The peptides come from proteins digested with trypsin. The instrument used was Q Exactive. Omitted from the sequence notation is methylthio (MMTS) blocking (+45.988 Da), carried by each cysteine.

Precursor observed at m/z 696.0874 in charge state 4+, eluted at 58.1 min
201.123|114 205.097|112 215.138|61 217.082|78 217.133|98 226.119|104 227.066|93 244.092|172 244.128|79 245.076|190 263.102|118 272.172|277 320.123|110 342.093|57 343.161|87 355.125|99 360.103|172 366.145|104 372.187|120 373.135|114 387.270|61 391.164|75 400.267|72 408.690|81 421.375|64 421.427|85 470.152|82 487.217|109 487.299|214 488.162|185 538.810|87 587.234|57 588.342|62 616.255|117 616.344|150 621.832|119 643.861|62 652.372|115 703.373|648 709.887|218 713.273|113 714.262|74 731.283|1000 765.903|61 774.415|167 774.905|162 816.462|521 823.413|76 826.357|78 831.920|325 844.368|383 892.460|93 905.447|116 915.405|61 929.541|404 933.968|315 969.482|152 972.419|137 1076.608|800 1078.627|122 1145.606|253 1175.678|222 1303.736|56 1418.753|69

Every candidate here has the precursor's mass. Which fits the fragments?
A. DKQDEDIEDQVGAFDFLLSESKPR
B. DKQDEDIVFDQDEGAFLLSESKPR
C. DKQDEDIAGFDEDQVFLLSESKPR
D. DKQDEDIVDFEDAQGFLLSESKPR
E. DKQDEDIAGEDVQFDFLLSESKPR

Candidate C. Compare the matched b and y ions: 17 for A, 17 for B, 28 for C, 17 for D and 21 for E.

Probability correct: 99%
What each peak is:
m/z 731.283: b6
m/z 1076.608: y9
m/z 703.373: y6
m/z 816.462: y7
m/z 929.541: y8
m/z 844.368: b7
m/z 831.920: y14++
m/z 933.968: y16++
m/z 272.172: y2
m/z 1175.678: y10
m/z 709.887: y12++
m/z 487.299: y4
m/z 245.076: int DE
m/z 488.162: int QDED
m/z 244.092: int QD
m/z 360.103: int DED
m/z 969.482: y17++
m/z 616.344: y5
m/z 972.419: b9
m/z 372.187: b3
m/z 263.102: int FD
m/z 616.255: b5
m/z 905.447: y15++
m/z 652.372: y11++
m/z 201.123: int LS
m/z 373.135: int QDE
m/z 713.273: b6-H2O
m/z 205.097: int GF
m/z 320.123: int GFD
m/z 487.217: b4
m/z 226.119: b2-H2O
m/z 366.145: b6++
m/z 355.125: int QDE-H2O
m/z 227.066: int DE-H2O
m/z 538.810: y9++
m/z 343.161: int DQV
m/z 244.128: b2
m/z 826.357: b7-H2O
m/z 217.082: int SE
m/z 823.413: y14-NH3++
m/z 391.164: int AGFD
m/z 714.262: b6-NH3
m/z 400.267: y3
m/z 1418.753: y12
m/z 643.861: y11-NH3++
m/z 588.342: y10++
m/z 915.405: b8
m/z 342.093: int DED-H2O
m/z 1303.736: y11